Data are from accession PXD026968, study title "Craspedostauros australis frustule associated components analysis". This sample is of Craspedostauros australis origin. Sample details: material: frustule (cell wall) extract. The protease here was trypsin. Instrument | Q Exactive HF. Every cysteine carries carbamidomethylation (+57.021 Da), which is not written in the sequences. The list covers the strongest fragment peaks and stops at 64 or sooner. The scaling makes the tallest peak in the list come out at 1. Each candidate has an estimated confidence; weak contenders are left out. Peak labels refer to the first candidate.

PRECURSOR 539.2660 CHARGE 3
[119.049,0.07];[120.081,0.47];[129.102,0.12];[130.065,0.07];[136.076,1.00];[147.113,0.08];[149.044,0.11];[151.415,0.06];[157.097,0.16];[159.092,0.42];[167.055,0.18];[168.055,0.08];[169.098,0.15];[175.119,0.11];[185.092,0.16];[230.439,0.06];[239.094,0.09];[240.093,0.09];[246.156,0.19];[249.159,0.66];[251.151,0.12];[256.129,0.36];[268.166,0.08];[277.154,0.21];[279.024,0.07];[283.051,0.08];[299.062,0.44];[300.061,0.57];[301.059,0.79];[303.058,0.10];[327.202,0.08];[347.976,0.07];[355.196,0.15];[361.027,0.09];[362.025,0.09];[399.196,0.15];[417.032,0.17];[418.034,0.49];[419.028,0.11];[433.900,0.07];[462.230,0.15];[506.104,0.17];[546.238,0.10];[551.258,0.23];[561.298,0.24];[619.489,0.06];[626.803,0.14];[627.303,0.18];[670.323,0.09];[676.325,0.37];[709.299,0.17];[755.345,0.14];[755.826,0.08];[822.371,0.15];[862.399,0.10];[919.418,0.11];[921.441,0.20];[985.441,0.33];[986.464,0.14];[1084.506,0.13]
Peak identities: [(147.113, "y(1) +K"), (399.196, "y(3) +HD"), (546.238, "y(4) +M(ox)"), (709.299, "y(5) +Y"), (822.371, "y(6) +L"), (985.441, "y(7) +Y"), (1084.506, "y(8) +V"), (626.803, "y(10)++ +PA"), (670.323, "y(11)++ +S"), (277.154, "b(2) +LY"), (129.102, "y(1)-H2O"), (921.441, "y(7)-CH4SO"), (249.159, "a(2)"), (256.129, "SPA internal"), (268.166, "PAV internal"), (355.196, "SPAV internal"), (136.076, "immonium Y"), (627.303, "y(10)++ isotope")]
Shortlist: {"LYSPAVYLYM(ox)HDK": "near certain"}
Modifications: oxidation on M10; Formula: C76H110N16O21S; Theoretical neutral mass: 1614.7752 Da; Precursor mass error: +0.6 ppm; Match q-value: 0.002; Protein: Clathrin heavy chain (CAUS1442_LOCUS6085, A0A7R9WUV7); Location: 134-146; Protein's organism: Craspedostauros australis; Measured neutral mass: 1614.776 Da; Order not shown by the fragments: L1-Y2, P4-A5, H11-D12